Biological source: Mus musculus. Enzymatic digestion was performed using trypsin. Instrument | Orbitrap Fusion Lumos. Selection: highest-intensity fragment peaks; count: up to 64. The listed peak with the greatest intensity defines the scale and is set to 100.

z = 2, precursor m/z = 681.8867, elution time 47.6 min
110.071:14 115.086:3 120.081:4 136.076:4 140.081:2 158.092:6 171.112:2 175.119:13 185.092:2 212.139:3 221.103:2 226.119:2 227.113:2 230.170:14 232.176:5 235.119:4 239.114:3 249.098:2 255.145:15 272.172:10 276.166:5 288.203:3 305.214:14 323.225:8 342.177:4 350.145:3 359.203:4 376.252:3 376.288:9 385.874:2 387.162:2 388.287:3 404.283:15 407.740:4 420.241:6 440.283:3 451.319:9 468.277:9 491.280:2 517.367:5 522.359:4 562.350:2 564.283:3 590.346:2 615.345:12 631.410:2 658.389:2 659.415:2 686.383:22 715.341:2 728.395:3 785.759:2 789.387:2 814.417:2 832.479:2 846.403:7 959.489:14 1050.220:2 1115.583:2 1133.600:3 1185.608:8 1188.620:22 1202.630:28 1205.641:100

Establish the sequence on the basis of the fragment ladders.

Since the precursor at m/z 681.8867 has charge 2+, its neutral mass is 1361.759 Da.

y fragments, read from the C-terminus, starting with one water and one proton (19.018):
y1 175.119: +156.101 = R
y2 272.172: +97.053 = P
y3 359.203: +87.031 = S
y 789.387: +430.184 = an unresolved gap
y 846.403: +57.016 = G
y 959.489: +113.086 = L/I
From the last y ion to the intact peptide (MH+): 403.28 = V with the terminal +304.21

b-ion ladder, read starting at the N-terminus, from a single proton (1.007):
b1 404.283: +403.276 = V with the terminal +304.21
b2 517.367: +113.084 = L/I
b 631.410: +114.043 = perhaps N, or G + G
b 832.479: +201.069 = a gap that may be N + S (this step gives no order)

The complement of y 789.387 lies 57.02 from b 631.410: G
The complement of y 359.203 lies 172.09 from b 832.479: a gap that may be A + T (this step gives no order)

That gives [TMTpro]-VLGG(201.069 Da)(172.09 Da)SPR; these steps do not settle the rest. I and L are not distinguished.

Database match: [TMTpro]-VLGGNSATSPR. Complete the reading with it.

201.069: NS, 201.075 by calculation
172.09: AT, 172.085 by calculation
Peptide mass: 1361.759 Da (calculated).

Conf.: 99%
Peak assignments: 158.092 is y1-NH3, 175.119 is y1, 255.145 is y2-NH3, 272.172 is y2, 305.214 is intact tag, 342.177 is y3-NH3, 359.203 is y3, 376.288 is a1, 404.283 is b1, 517.367 is b2, 631.410 is b4, 715.341 is y7-NH3, 789.387 is y8, 832.479 is b6, 846.403 is y9, 959.489 is y10